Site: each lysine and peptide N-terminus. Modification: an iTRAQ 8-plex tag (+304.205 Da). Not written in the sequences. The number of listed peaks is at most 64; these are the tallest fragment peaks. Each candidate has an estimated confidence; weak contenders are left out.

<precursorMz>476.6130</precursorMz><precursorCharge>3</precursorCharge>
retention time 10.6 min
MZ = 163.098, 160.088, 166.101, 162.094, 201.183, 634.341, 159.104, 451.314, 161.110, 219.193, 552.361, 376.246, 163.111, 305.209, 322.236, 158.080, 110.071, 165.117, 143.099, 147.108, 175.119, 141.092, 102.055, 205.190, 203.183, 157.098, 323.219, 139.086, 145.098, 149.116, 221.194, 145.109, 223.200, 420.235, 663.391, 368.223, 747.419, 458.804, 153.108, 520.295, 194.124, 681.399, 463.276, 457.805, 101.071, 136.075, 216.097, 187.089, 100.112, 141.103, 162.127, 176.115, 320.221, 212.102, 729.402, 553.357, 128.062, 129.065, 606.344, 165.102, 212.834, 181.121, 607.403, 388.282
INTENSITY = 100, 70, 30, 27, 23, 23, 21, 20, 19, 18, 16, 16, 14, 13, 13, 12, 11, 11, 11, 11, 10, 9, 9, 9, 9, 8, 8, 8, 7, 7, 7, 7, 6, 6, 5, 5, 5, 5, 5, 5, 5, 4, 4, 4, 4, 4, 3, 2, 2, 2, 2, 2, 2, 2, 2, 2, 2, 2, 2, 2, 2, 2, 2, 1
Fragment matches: 102.055 (imm. E); 305.209 (intact tag); 376.246 (b1); 451.314 (y1); 463.276 (b2); 520.295 (b3); 552.361 (y2); 606.344 (a4); 634.341 (b4); 663.391 (y3-H2O); 681.399 (y3); 729.402 (b5-H2O); 747.419 (b5)
Candidates:
1. ASGNLETK: 90%
Molecular formula: C47[13C]14H106N16[15N]2O20
Error: -4.9 ppm
Share of listed intensity explained: 18%
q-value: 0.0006
Order taken from the database: none

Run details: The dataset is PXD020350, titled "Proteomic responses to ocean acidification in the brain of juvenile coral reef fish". The sample analysed here came from Acanthochromis polyacanthus. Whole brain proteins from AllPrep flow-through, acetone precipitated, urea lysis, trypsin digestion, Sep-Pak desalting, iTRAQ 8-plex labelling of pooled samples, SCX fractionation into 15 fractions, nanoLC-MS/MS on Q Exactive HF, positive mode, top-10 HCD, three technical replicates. Recorded for this sample: material: whole brain; time: juvenile, 5 weeks old; extract: protein, tryptic peptides, SCX fractionated; mixed channels: control and elevated CO2 (short-term, long-term, inter-generational) for sensitive and tolerant parental phenotypes. Proteins were digested with trypsin. The instrument was Q Exactive HF.